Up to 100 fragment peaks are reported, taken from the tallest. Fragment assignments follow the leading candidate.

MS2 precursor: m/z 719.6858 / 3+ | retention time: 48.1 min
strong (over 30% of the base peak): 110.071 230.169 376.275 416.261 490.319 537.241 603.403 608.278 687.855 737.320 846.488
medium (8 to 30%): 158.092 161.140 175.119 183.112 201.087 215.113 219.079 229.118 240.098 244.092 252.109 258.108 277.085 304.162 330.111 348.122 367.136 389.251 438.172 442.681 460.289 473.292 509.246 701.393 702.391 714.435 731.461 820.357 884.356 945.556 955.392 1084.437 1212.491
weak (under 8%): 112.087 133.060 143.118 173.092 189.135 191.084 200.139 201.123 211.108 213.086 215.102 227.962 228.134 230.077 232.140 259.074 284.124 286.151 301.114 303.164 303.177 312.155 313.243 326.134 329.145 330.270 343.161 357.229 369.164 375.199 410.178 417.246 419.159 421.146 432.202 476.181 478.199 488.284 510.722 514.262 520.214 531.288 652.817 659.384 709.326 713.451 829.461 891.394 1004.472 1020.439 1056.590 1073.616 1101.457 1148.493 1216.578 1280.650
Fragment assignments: 376.28 y_1 +K(tmt), 490.32 y_2 +N, 603.40 y_3 +L, 731.46 y_4 +Q, 846.49 y_5 +D, 945.56 y_6 +V, 1073.62 y_7 +Q, 252.11 b_2 +HN, 367.14 b_3 +D, 438.17 b_4 +A, 537.24 b_5 +V, 608.28 b_6 +A, 737.32 b_7 +E, 369.16 b_7++, 884.36 b_8 +M(ox), 442.68 b_8++, 955.39 b_9 +A, 478.20 b_9++, 1084.44 b_10 +E, 1212.49 b_11 +Q, 891.39 b_16++, 473.29 y_2-NH3, 713.45 y_4-H2O, 714.44 y_4-NH3, 829.46 y_5-NH3, 1056.59 y_7-NH3, 421.15 b_4-NH3, 520.21 b_5-NH3, 820.36 b_8-CH4SO, 1020.44 b_10-CH4SO, 1148.49 b_11-CH4SO, 410.18 a_4, 509.25 a_5, 709.33 a_7, 173.09 internal AE-CO, 191.08 internal M(ox)A-CO, 200.14 internal QV-CO, 201.09 internal AE, 215.10 internal VD, 219.08 internal M(ox)A, 228.13 internal QV, 230.08 internal ND, 240.10 internal EQ-H2O, 244.09 internal DQ, 258.11 internal EQ, 259.07 internal EM(ox)-H2O, 277.09 internal EM(ox), 301.11 internal NDA, 329.15 internal AEQ, 330.11 internal AEM(ox)-H2O, 343.16 internal QVD, 348.12 internal AEM(ox), 419.16 internal AEM(ox)A, 476.18 internal M(ox)AEQ, 110.07 immonium H, 230.17 intact tag
Suggested sequence: HNDAVAEM(ox)AEQVDQLNK(tmt)
How sure: confident, 99%
Modifications: oxidation on M8 and a TMT 6/10/11-plex tag on K17
Share of listed intensity explained: 71%
Bonds covered: 15 of 16
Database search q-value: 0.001

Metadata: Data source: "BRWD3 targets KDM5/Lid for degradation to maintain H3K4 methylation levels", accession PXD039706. The sample material stems from Drosophila melanogaster. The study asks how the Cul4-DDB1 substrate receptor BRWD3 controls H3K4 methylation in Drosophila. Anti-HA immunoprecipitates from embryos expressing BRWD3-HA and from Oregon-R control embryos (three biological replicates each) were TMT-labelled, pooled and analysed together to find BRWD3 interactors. Sample conditions: material: embryos; time: 18-24 h after egg laying; extract: anti-HA immunoprecipitation; mixed conditions: BRWD3-HA IP and Oregon-R control IP, 3 replicates each. Proteins were subjected to digestion with trypsin. Instrument: Orbitrap Fusion; fragmentation: HCD.